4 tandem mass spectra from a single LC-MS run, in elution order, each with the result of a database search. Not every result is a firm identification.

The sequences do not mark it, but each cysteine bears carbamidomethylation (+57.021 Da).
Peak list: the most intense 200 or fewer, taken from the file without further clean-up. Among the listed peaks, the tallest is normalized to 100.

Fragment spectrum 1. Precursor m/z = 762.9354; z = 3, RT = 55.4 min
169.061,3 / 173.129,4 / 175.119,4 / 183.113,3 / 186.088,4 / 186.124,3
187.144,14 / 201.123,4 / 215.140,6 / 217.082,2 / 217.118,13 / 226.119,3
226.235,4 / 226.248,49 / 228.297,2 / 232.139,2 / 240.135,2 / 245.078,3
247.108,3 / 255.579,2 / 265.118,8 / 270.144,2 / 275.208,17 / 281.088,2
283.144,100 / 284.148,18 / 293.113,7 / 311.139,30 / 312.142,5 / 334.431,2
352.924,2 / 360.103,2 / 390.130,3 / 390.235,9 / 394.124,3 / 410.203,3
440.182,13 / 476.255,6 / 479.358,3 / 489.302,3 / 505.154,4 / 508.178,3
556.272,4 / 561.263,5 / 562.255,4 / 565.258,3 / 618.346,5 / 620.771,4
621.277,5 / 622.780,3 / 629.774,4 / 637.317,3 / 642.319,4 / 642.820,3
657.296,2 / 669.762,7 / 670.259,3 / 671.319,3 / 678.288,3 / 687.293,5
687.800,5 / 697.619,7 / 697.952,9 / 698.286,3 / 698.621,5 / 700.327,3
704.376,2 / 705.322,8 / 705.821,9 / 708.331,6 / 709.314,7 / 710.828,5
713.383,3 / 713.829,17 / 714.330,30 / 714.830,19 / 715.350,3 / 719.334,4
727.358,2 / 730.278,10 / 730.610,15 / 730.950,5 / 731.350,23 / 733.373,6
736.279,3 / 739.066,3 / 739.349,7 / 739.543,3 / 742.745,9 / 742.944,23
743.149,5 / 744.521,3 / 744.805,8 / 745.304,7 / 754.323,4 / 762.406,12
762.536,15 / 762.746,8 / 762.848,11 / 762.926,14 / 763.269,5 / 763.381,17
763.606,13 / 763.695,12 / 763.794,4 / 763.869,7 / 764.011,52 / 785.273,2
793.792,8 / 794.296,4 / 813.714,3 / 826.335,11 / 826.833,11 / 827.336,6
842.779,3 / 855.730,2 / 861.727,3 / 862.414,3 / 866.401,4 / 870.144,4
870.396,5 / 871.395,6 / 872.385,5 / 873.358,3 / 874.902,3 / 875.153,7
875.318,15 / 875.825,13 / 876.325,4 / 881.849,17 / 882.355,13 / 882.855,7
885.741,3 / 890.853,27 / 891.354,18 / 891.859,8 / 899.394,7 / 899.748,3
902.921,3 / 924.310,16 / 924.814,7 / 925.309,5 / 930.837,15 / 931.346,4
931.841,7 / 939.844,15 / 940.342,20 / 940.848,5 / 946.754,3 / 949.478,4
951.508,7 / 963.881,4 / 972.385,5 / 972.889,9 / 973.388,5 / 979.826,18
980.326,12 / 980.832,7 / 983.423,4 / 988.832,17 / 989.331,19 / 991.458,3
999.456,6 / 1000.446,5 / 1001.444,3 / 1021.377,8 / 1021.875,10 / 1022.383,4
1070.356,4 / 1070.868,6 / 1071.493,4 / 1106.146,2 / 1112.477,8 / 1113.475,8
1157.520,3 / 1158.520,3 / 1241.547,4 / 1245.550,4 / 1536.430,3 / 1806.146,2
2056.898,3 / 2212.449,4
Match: FYEYDDES(ph)S(ph)EEDEVDKK
Reliability: 95%
Molecular formula: C91H129N19O46P2; Intensity explained: 33%; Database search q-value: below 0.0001
Explained peaks:
mz,ion
275.208,y2
283.144,a2
284.148,a2 M+1
311.139,b2
312.142,b2 M+1
360.103,internal DDE
390.235,y3
394.124,internal YDD
440.182,b3
489.302,y4
618.346,y5
730.278,precursor-H3PO4+++
730.610,precursor-H3PO4+++ M+1
730.950,precursor-H3PO4+++ M+2
733.373,y6
736.279,y12-H3PO4++
785.273,y12++
793.792,y13-H3PO4++
794.296,y13-H3PO4++ M+1
842.779,y13++
862.414,y7
875.318,y14-H3PO4++
875.825,y14-H3PO4++ M+1
876.325,y14-H3PO4++ M+2
924.310,y14++
924.814,y14++ M+1
925.309,y14++ M+2
939.844,y15-H3PO4++
940.342,y15-H3PO4++ M+1
940.848,y15-H3PO4++ M+2
979.826,y15-H2O++
980.326,y15-H2O++ M+1
980.832,y15-H2O++ M+2
988.832,y15++
989.331,y15++ M+1
991.458,y8
1021.377,y16-H3PO4++
1021.875,y16-H3PO4++ M+1
1022.383,y16-H3PO4++ M+2
1070.356,y16++

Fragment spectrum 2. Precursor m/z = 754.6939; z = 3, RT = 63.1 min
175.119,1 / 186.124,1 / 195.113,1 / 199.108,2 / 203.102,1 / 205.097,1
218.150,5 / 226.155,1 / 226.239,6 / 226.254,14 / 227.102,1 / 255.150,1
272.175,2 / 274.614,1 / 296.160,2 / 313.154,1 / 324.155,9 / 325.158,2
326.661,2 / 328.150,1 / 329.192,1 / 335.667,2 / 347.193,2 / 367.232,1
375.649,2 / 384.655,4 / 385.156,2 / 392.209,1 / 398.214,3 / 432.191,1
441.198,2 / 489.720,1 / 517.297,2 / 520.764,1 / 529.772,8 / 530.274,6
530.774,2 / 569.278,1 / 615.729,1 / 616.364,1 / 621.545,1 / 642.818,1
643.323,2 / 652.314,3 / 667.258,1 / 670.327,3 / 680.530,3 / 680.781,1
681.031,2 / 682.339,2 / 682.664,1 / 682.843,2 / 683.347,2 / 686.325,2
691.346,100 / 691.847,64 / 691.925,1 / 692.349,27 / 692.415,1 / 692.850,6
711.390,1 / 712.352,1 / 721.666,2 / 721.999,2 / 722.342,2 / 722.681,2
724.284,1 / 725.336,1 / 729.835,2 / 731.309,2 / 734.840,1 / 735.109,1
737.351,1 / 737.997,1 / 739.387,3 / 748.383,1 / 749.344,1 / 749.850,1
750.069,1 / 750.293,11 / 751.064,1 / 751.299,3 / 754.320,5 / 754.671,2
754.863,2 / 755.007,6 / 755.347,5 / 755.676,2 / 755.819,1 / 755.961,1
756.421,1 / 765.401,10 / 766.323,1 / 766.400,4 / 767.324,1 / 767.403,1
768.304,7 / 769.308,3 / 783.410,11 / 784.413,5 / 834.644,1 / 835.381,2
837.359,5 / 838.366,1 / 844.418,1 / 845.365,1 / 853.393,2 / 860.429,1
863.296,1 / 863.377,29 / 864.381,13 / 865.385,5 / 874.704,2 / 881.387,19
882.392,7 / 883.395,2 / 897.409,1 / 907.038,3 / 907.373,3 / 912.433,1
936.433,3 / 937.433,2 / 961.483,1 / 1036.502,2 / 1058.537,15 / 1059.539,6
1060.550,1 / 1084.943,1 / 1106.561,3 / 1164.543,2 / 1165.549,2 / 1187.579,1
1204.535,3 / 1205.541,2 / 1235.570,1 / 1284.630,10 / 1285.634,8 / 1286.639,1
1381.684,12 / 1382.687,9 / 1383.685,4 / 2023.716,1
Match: RTAS(ph)GNTLPPEPTEDVAVEAK
Reliability: 95%
Molecular formula: C92H153N26O38P; Intensity explained: 75%; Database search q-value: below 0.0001
Explained peaks:
mz,ion
195.113,internal PP
199.108,internal PT
218.150,y2
227.102,internal PE
324.155,internal PPE
325.158,internal PPE M+1
328.150,internal EPT
329.192,b3
335.667,b7-H3PO4++
347.193,y3
375.649,b7-H2O++
384.655,b7++
385.156,b7++ M+1
392.209,b8-H3PO4++
398.214,b4-H3PO4
432.191,b8-H2O++
441.198,b8++
489.720,b9++
517.297,y5
520.764,y10-H2O++
529.772,y10++
530.274,y10++ M+1
530.774,y10++ M+2
569.278,b6-H3PO4
616.364,y6
642.818,y12++
643.323,y12++ M+1
667.258,b6
670.327,b7-H3PO4
682.339,y13-H2O++
682.843,y13-H2O++ M+1
683.347,y13-H2O++ M+2
691.346,y13++
691.847,y13++ M+1
692.349,y13++ M+2
692.850,y13++ M+3
750.293,b7-H2O
751.299,b7-H2O M+1
768.304,b7
769.308,b7 M+1
783.410,b8-H3PO4
784.413,b8-H3PO4 M+1
853.393,a8
860.429,y8
863.377,b8-H2O
864.381,b8-H2O M+1
865.385,b8-H2O M+2
881.387,b8
882.392,b8 M+1
883.395,b8 M+2
961.483,y9
1058.537,y10
1059.539,y10 M+1
1060.550,y10 M+2
1106.561,b11-H3PO4
1187.579,y11
1204.535,b11
1205.541,b11 M+1
1284.630,y12
1285.634,y12 M+1
1286.639,y12 M+2
1381.684,y13
1382.687,y13 M+1
1383.685,y13 M+2

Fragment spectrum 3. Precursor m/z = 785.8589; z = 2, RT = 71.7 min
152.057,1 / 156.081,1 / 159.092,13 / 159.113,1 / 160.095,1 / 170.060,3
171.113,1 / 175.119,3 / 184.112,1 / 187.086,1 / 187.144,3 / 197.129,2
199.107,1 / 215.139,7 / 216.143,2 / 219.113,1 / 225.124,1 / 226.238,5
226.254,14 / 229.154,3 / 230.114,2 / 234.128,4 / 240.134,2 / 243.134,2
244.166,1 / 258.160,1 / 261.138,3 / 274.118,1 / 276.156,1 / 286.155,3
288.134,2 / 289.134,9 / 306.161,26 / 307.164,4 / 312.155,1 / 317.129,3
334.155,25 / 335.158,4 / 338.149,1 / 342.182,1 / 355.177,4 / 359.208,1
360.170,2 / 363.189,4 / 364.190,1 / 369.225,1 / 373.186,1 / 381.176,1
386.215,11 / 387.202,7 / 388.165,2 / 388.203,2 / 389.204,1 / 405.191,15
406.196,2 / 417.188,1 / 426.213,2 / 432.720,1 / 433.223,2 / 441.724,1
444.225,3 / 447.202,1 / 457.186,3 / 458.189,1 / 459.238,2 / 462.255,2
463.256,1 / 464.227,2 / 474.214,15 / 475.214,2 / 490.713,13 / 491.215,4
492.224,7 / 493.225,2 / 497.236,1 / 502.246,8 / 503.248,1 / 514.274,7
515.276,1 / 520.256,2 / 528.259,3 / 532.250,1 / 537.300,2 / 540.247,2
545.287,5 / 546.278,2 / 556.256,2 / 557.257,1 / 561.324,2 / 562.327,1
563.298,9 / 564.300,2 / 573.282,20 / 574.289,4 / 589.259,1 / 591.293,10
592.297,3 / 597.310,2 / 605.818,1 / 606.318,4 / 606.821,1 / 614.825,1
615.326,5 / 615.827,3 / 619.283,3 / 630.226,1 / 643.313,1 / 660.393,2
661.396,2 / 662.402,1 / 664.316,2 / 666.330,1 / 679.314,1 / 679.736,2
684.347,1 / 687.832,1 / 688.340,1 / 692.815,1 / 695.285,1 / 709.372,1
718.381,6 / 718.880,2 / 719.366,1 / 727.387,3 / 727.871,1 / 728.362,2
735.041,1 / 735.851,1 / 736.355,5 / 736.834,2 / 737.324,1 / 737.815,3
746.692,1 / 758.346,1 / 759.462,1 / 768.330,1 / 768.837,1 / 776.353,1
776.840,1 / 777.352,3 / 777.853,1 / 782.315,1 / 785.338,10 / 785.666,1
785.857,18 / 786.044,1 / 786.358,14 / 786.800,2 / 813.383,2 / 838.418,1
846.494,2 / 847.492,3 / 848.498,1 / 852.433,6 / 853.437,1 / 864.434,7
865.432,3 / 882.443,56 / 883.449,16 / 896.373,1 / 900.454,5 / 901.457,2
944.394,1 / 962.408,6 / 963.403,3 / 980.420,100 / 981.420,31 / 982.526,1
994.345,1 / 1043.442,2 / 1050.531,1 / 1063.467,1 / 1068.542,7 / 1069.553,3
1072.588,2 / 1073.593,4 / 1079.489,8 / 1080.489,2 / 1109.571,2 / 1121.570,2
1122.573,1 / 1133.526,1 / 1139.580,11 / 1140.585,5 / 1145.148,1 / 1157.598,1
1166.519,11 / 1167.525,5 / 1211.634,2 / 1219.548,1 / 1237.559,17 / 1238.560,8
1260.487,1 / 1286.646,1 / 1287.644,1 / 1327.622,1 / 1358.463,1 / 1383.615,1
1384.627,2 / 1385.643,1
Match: WFASVPTST(ph)QPNR
Reliability: 60%
Competing matches: WFASVPTS(ph)TQPNR, probability 35%
Same sequence; the site is what is uncertain.
Explained peaks, taking the likeliest candidate:
mz,ion
159.092,imm. W
160.095,imm. W M+1
171.113,internal PT-CO
175.119,y1
197.129,internal VP
199.107,internal PT
219.113,internal FA
306.161,a2
307.164,a2 M+1
334.155,b2
335.158,b2 M+1
386.215,y3
405.191,b3
406.196,b3 M+1
441.724,y8-H3PO4++
464.227,a4
474.214,b4-H2O
475.214,b4-H2O M+1
490.713,y8++
491.215,y8++ M+1
492.224,b4
493.225,b4 M+1
514.274,y4
515.276,y4 M+1
540.247,y9++
563.298,a5
564.300,a5 M+1
573.282,b5-H2O
574.289,b5-H2O M+1
591.293,b5
592.297,b5 M+1
597.310,y5-H3PO4
619.283,y11++
684.347,y6-H3PO4
688.340,b6
692.815,y12++
695.285,y5
782.315,y6
785.857,precursor++
786.358,precursor++ M+1
882.443,y8-H3PO4
883.449,y8-H3PO4 M+1
962.408,y8-H2O
963.403,y8-H2O M+1
980.420,y8
981.420,y8 M+1
1068.542,y10-H3PO4
1069.553,y10-H3PO4 M+1
1079.489,y9
1080.489,y9 M+1
1139.580,y11-H3PO4
1140.585,y11-H3PO4 M+1
1166.519,y10
1167.525,y10 M+1
1219.548,y11-H2O
1237.559,y11
1238.560,y11 M+1
1286.646,y12-H3PO4
1287.644,y12-H3PO4 M+1
1384.627,y12

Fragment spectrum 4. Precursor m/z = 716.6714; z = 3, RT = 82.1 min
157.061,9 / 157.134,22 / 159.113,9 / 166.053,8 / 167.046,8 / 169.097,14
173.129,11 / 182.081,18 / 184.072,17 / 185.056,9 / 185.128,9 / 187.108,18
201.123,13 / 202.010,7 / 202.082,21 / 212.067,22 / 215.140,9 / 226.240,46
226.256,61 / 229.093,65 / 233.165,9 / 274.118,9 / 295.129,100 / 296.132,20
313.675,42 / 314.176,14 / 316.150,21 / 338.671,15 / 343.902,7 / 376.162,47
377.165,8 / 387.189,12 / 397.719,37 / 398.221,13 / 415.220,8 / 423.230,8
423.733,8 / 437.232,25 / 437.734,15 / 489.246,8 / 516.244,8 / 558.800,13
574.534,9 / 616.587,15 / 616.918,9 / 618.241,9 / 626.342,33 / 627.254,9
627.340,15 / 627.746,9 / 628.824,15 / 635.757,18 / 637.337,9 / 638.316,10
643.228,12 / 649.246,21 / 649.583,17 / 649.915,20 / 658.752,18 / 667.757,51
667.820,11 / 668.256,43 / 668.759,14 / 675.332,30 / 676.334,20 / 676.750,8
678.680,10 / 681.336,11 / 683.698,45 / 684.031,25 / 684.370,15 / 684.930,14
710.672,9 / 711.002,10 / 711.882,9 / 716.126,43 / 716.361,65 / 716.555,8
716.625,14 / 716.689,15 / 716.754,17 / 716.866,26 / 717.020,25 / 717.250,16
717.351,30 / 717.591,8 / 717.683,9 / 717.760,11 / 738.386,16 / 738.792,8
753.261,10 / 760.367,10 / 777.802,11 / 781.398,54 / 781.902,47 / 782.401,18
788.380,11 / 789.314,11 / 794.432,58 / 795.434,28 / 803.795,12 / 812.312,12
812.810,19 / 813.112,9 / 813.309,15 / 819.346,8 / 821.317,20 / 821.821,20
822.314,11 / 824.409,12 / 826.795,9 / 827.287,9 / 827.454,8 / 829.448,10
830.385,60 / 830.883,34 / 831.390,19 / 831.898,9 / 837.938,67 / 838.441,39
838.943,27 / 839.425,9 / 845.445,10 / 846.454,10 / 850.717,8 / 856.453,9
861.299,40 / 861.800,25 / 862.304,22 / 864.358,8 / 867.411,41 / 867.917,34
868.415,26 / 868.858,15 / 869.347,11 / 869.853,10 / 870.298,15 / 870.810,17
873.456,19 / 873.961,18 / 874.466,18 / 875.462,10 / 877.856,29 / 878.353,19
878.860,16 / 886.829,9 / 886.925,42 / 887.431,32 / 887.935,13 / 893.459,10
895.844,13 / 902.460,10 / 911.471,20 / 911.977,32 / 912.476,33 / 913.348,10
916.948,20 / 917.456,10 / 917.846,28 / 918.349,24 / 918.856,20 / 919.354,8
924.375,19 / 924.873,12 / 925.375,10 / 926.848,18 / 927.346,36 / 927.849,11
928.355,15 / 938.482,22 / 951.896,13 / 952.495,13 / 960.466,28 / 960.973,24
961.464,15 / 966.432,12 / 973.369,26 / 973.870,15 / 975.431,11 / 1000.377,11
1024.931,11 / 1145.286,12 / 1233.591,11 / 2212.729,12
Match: NNFISDRPAT(ph)GTPAPWAPR
Reliability: 60%
Competing matches: NNFIS(ph)DRPATGTPAPWAPR, probability 30%
Same sequence; the site is what is uncertain.
Explained peaks, taking the likeliest candidate:
mz,ion
212.067,b2-NH3
229.093,b2
313.675,y5++
314.176,y5++ M+1
316.150,internal ISD
376.162,b3
377.165,b3 M+1
397.719,y7++
398.221,y7++ M+1
489.246,b4
626.342,y5
627.340,y5 M+1
710.672,precursor-H2O+++
711.002,precursor-H2O+++ M+1
781.398,y15-H3PO4++
781.902,y15-H3PO4++ M+1
782.401,y15-H3PO4++ M+2
794.432,y7
795.434,y7 M+1
830.385,y15++
830.883,y15++ M+1
831.390,y15++ M+2
831.898,y15++ M+3
837.938,y16-H3PO4++
838.441,y16-H3PO4++ M+1
838.943,y16-H3PO4++ M+2
886.925,y16++
887.431,y16++ M+1
887.935,y16++ M+2
911.471,y17-H3PO4++
911.977,y17-H3PO4++ M+1
912.476,y17-H3PO4++ M+2
952.495,y9
960.466,y17++
960.973,y17++ M+1

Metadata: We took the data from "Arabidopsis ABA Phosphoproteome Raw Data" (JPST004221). Species sampled: Arabidopsis thaliana. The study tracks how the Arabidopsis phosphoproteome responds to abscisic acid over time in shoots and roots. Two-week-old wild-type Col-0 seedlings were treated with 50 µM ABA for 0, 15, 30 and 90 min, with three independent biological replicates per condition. The sample: strain: Col-0; genotype: wild type; material: root; treatment: abscisic acid (ABA); dose: 50 µM; time: 0 min; extract: phosphopeptide enrichment (HAMMOC). Protein digestion was performed with trypsin. Instrument = Q Exactive; fragmentation = HCD.